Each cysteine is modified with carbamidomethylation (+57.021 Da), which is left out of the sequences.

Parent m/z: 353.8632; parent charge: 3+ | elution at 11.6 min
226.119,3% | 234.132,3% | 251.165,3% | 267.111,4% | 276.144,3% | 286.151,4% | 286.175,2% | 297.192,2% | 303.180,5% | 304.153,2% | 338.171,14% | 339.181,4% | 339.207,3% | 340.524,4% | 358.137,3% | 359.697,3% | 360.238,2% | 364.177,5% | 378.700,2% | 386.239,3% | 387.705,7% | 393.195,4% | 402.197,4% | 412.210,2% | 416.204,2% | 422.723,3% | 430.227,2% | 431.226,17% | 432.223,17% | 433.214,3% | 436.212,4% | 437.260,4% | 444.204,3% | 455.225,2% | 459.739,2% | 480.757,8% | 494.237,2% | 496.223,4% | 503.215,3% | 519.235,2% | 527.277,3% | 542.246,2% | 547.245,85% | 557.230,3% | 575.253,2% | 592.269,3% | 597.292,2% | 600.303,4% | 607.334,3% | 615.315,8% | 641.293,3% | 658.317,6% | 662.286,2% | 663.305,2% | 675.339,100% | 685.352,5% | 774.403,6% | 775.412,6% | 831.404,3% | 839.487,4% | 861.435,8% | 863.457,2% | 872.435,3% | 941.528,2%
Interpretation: VVSVKDEAGR 0.99
Modified residues: none
Error: -4.0 ppm
Matched intensity: 66%
Bonds covered: 7 of 9
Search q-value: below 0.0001
Annotated peaks:
226.119,3% ? | 234.132,3% ? | 251.165,3% ? | 267.111,4% ? | 276.144,3% ? | 286.151,4% y3-NH3 | 286.175,2% b3 | 297.192,2% ? | 303.180,5% y3 | 304.153,2% ? | 338.171,14% y6²⁺ | 339.181,4% ? | 339.207,3% ? | 340.524,4% ? | 358.137,3% ? | 359.697,3% ? | 360.238,2% ? | 364.177,5% ? | 378.700,2% y7-H2O²⁺ | 386.239,3% ? | 387.705,7% y7²⁺ | 393.195,4% ? | 402.197,4% ? | 412.210,2% ? | 416.204,2% ? | 422.723,3% ? | 430.227,2% int SVKD | 431.226,17% y8²⁺ | 432.223,17% y4 | 433.214,3% ? | 436.212,4% ? | 437.260,4% ? | 444.204,3% int KDEA | 455.225,2% ? | 459.739,2% ? | 480.757,8% y9²⁺ | 494.237,2% ? | 496.223,4% ? | 503.215,3% ? | 519.235,2% ? | 527.277,3% ? | 542.246,2% ? | 547.245,85% y5 | 557.230,3% ? | 575.253,2% ? | 592.269,3% ? | 597.292,2% ? | 600.303,4% ? | 607.334,3% ? | 615.315,8% ? | 641.293,3% ? | 658.317,6% y6-NH3 | 662.286,2% ? | 663.305,2% ? | 675.339,100% y6 | 685.352,5% ? | 774.403,6% y7 | 775.412,6% ? | 831.404,3% ? | 839.487,4% ? | 861.435,8% y8 | 863.457,2% ? | 872.435,3% ? | 941.528,2% ?

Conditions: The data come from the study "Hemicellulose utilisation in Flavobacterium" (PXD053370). The sample under study is from Flavobacterium sp. F52. Proteins were subjected to digestion with trypsin. Spectra from Orbitrap Fusion.